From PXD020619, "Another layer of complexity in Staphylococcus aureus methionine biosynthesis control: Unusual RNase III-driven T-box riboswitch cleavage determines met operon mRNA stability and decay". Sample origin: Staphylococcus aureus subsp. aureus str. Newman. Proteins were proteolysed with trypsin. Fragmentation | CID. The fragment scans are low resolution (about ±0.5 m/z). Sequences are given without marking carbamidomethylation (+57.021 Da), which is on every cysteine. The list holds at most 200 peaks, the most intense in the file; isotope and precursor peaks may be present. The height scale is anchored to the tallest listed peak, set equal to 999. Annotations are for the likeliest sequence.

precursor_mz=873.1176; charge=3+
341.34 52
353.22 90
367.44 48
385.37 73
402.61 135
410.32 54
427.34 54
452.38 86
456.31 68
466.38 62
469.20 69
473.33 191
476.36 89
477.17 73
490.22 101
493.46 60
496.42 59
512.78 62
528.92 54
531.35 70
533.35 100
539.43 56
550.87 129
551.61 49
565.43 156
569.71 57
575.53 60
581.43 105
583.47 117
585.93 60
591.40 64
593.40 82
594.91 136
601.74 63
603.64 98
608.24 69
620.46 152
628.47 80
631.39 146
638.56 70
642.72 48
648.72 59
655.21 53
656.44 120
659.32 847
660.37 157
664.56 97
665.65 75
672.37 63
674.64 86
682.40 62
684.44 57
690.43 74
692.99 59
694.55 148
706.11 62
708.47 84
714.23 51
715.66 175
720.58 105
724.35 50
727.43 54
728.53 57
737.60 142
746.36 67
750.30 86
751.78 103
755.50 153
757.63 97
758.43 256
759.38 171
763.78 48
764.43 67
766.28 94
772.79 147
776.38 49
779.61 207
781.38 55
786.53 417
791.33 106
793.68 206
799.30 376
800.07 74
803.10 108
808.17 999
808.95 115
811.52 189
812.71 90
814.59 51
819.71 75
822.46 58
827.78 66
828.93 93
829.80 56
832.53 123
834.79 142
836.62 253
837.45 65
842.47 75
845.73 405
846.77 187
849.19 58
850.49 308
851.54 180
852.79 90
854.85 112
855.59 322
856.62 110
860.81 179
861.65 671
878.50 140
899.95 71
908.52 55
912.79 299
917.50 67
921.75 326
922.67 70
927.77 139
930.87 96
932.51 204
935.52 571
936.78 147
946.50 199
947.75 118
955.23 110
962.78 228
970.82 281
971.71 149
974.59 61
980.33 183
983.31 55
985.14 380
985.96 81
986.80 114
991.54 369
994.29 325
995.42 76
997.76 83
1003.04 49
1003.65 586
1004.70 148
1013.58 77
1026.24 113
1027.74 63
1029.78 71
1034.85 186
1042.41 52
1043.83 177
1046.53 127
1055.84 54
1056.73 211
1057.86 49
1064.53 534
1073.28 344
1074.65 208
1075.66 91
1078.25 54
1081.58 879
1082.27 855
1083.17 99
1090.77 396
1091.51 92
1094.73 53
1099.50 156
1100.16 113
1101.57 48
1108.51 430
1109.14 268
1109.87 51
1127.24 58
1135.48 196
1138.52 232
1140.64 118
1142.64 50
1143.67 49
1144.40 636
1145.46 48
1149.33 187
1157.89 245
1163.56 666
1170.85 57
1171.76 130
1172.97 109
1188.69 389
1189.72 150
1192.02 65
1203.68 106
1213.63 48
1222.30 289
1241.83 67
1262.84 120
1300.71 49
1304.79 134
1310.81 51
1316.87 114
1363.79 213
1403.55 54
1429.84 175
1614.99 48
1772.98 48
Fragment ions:
mz,ion
456.31,y5-NH3
473.33,y5
594.91,y12++ or b11++
631.39,b6
659.32,y6 or b12++
715.66,y14++ or b13++
746.36,b7
758.43,y7
779.61,y15++
808.17,b15++
836.62,b16++
845.73,y8
846.77,y8 13C
921.75,b18-H2O++
932.51,b9
936.78,y18++
946.50,y9
980.33,b19++
994.29,y19++
1003.65,y10
1004.70,y10 13C
1043.83,y20++
1073.28,b20++
1074.65,y11
1075.66,y11 13C
1108.51,b21++ or y21++
1144.40,b22++
1157.89,y22++
1188.69,y12 or b11
1222.30,b24++
1429.84,y14 or b13
1614.99,b15
1772.98,b17
Hits:
* GFVVEVDGEKQQLNAGTSVWAAGVR [99%]
Modified residues: none; Theoretical neutral mass: 2616.3296 Da; Precursor mass error: +0.5 ppm; Matched intensity: 30%; Bond coverage: 15 of 24; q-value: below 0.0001; Protein: Type II NADH:quinone oxidoreductase (SAV0941, Q99VE0); Location: 242-266; Precursor neutral mass: 2616.331 Da; Order not fixed by the main ion series: G1-V3, V4-E5, G8-E9, Q11-N14, G23-V24